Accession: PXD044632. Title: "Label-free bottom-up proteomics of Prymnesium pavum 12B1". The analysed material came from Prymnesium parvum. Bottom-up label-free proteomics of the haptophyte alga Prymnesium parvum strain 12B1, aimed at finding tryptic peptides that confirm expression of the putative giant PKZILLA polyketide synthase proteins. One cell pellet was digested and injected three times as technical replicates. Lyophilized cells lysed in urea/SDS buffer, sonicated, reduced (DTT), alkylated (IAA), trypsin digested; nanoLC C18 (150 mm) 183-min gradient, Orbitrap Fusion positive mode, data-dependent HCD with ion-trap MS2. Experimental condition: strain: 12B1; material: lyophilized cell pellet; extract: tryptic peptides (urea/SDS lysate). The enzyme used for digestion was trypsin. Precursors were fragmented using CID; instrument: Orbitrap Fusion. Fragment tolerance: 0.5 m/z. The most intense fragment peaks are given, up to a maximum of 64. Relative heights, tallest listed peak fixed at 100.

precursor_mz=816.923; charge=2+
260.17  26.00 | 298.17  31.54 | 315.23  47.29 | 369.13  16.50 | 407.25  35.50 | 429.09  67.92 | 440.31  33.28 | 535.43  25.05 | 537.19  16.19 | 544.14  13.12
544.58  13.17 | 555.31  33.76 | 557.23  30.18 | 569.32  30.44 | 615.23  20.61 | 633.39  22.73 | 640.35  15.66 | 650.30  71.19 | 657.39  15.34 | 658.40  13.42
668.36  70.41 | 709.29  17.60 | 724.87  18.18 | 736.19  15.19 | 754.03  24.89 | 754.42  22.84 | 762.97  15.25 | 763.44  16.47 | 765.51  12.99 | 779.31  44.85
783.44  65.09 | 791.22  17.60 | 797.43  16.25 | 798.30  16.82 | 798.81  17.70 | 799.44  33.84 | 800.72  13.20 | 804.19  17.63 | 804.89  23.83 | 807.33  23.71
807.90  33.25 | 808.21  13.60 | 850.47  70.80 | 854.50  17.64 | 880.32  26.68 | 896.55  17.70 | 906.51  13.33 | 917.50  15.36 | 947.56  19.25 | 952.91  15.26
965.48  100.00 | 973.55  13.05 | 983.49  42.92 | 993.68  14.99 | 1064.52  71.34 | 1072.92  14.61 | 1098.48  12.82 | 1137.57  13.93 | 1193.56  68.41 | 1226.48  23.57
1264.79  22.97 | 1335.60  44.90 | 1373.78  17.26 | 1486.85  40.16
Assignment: ALIAAEVDAEDQFLK
Estimated confidence: 0.99
Formula: C73H117N17O25
Intensity explained: 56%
Bonds covered: 13 of 14
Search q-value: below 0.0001
Protein's organism: Prymnesium parvum
Labelled peaks: 260.17 y2, 407.25 y3, 535.43 y4, 650.30 y5, 779.31 y6, 850.47 y7, 965.48 y8, 1064.52 y9, 1193.56 y10, 1335.60 y12, 724.87 y13^2, 298.17 b3, 369.13 b4, 440.31 b5, 569.32 b6, 668.36 b7, 783.44 b8, 854.50 b9, 983.49 b10, 1098.48 b11, 1226.48 b12, 1373.78 b13, 1486.85 b14, 640.35 a7, 807.90 parent-H2O^2